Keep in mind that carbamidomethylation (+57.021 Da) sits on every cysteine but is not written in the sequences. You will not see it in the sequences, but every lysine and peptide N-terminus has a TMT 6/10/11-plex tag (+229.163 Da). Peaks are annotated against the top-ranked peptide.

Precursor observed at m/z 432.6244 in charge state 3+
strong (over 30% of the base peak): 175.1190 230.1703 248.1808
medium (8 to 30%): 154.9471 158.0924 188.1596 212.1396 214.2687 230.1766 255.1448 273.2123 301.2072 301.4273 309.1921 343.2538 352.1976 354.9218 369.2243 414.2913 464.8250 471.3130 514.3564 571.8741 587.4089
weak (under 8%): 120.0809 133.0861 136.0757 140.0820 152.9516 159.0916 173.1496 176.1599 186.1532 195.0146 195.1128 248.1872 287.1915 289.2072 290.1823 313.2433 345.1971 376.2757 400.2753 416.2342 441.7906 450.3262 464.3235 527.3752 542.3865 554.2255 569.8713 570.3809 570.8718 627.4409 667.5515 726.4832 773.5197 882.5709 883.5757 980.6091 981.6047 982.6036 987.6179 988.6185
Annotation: 175.1190 [y1+ +R], 369.2243 [y3+ +PP], 726.4832 [y4+ +K], 882.5709 [y6+ +GV], 441.7906 [y6++], 301.2072 [b1+ +A], 414.2913 [b2+ +I], 471.3130 [b3+ +G], 570.3809 [b4+ +V], 464.3235 [b5++ +K], 158.0924 [y1-NH3+], 255.1448 [y2-NH3+], 352.1976 [y3-NH3+], 273.2123 [a1+], 542.3865 [a4+], 514.3564 [int GVK], 627.4409 [int IGVK], 230.1703 [whole tag]
Leading candidate: AIGVKPPR
Probability correct: 99%
Calculated monoisotopic mass: 1294.8491 Da
Mass error: +1.8 ppm
Matched intensity: 49%
Bond coverage: 6 of 7
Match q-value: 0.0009
Residues the ladder does not order: none

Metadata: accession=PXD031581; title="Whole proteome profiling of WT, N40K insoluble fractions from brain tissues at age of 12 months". Biological source: Mus musculus. Conditions of this sample: run type: fraction series; material: hippocampus; time: 12 months of age; extract: RIPA-insoluble fraction (8 M urea, 2% SDS); tmt mix: wild type and N40K transgenic; fraction: 28. Digest: trypsin. MS/MS on Q Exactive HF, fragmentation by HCD.